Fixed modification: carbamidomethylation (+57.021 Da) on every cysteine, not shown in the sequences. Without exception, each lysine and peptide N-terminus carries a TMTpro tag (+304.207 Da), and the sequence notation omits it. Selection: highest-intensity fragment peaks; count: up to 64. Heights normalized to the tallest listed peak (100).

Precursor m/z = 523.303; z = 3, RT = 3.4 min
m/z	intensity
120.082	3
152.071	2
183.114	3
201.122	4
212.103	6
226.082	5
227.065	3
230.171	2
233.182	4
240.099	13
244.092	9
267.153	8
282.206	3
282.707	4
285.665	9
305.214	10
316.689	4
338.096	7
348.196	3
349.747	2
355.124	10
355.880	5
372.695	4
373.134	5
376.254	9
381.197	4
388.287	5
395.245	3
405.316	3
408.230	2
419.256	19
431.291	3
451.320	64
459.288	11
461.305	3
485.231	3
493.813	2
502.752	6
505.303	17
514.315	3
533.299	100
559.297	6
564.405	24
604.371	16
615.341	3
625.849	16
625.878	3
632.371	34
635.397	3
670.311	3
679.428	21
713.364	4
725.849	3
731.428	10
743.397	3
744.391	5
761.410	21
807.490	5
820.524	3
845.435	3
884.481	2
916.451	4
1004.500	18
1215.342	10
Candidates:
1) NNVEQDLK [0.99]
Matched intensity: 65%; Protein: Epidermal growth factor receptor substrate 15 (EPS15, P42566); Location: 350-357; Organism: Homo sapiens; Measured neutral mass: 1566.887 Da
Fragment ions: 533.30 (b2), 451.32 (y1), 632.37 (b3), 564.41 (y2), 761.41 (b4), 679.43 (y3), 419.26 (b1), 1004.50 (b6), 505.30 (a2), 604.37 (a3), 305.21 (whole tag), 355.12 (internal EQD-H2O), 244.09 (internal QD), 744.39 (b4-NH3), 373.13 (internal EQD), 807.49 (y4), 282.71 (y2 2+), 743.40 (b4-H2O), 615.34 (b3-NH3), 395.25 (y4-H2O 2+)

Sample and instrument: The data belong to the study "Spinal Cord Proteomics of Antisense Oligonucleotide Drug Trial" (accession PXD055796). Biological source: Homo sapiens. Recorded for this sample: run type: fraction series; material: spinal cord tissue; extract: high-pH reversed-phase peptide fraction; fraction: 60. Proteins were proteolysed with trypsin. The spectra come from Orbitrap Astral, and fragmentation was by HCD.